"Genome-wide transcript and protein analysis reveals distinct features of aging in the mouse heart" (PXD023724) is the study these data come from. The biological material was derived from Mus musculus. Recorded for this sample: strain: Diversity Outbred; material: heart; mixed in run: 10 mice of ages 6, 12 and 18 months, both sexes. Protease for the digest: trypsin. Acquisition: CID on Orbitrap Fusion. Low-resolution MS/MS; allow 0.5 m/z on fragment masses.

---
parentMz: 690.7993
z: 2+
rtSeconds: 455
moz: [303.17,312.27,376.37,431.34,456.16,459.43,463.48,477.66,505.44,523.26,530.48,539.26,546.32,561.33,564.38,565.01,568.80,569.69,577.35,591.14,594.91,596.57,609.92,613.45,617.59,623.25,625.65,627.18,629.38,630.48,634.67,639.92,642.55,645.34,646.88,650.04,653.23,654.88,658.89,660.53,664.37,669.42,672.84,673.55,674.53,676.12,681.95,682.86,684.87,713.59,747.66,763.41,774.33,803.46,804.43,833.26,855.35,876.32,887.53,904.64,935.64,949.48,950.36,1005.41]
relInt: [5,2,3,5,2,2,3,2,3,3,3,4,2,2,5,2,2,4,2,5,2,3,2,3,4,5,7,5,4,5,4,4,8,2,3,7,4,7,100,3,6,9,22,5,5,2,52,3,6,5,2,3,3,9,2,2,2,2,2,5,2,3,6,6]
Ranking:
* (+42.01)-M(+15.99)M(+15.99)DSEAHEK(+229.16)	firm
Modified residues: acetylation on the N-terminus, oxidation on M1, oxidation on M2 and a TMT 6/10/11-plex tag on K9
Chemical formula: C52[13C]4H90N13[15N]O22S2
Mass error: -4.3 ppm
Intensity explained: 20%
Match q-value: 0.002
Source protein: Mitochondrial nicotinamide adenine dinucleotide transporter SLC25A51 (Slc25a51, Q5HZI9)
Location: 1-9
Stretches of unproven order: M1-S4
Assigned peaks:
376.37 → y1
505.44 → y2
539.26 → b4
642.55 → y3
681.95 → precursor-H2O(2+)
713.59 → y4
876.32 → b7
1005.41 → b8